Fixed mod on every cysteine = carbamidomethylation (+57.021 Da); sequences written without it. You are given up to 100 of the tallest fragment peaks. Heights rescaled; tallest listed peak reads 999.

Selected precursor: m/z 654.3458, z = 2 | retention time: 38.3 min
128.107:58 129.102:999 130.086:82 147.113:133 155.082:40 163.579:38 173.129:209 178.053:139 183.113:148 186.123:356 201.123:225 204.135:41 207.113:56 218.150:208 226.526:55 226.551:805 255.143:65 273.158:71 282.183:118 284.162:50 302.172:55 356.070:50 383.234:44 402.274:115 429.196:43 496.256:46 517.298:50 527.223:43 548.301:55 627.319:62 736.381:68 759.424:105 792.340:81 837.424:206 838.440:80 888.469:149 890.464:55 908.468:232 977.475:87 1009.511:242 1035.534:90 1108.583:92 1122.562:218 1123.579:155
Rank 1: GKSFEEIDAIAK, probability 0.99
Calculated mass: 1306.6769 Da
Share of listed intensity explained: 47%
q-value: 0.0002
Protein: Glycoside hydrolase family 5 domain-containing protein (FOMPIDRAFT_127526, S8EBG0)
Protein positions: 437-448
Neutral mass: 1306.677 Da
Stretches of unproven order: G1-K2, E6-I7
Assigned peaks:
129.102 y1-H2O
186.123 b2
201.123 y2-NH3
1122.562 y10
218.150 y2
888.469 y8
147.113 y1
402.274 y4
759.424 y7
1035.534 y9
977.475 b9
130.086 y1-NH3
273.158 b3
255.143 b3-H2O
517.298 y5
429.196 int. EIDA

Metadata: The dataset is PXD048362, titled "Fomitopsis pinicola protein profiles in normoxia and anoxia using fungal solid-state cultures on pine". Species sampled: Fomitopsis pinicola. Digestion enzyme: trypsin. Instrument: Orbitrap Exploris 480.